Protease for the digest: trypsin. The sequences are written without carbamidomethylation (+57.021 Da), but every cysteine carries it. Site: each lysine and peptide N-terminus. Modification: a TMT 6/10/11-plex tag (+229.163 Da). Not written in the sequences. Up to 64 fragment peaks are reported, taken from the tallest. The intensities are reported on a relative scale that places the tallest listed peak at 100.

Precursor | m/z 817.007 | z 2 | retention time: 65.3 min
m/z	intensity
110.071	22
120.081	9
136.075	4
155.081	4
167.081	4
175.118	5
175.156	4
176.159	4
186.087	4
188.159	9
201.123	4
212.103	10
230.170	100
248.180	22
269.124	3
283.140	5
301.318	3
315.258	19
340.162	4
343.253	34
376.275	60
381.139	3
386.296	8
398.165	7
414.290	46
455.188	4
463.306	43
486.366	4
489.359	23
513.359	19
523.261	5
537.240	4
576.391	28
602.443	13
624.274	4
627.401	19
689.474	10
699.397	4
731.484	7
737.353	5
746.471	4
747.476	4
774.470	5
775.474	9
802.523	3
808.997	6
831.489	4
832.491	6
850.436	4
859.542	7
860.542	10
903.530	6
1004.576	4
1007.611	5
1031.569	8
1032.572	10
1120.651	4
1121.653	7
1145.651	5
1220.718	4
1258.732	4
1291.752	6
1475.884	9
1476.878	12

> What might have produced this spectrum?
LAVNFGAEILK
Reliability: confident

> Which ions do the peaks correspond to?
230.170 intact tag
376.275 y1
414.290 b2
343.253 b1
489.359 y2
513.359 b3
315.258 a1
627.401 b4
602.443 y3
120.081 immonium F
386.296 a2
1031.569 b8
859.542 y6
731.484 y4
774.470 b5
1120.651 y8
831.489 b6
746.471 a5
802.523 y5

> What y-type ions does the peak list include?
y1, y2, y3, y4, y5, y6 and y8.

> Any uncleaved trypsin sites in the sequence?
No missed sites.

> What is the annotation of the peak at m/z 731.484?
The annotation at m/z 731.484 is y4, which stands for the last 4 residues (EILK), charge 1+.

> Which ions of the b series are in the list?
b1, b2, b3, b4, b5, b6 and b8.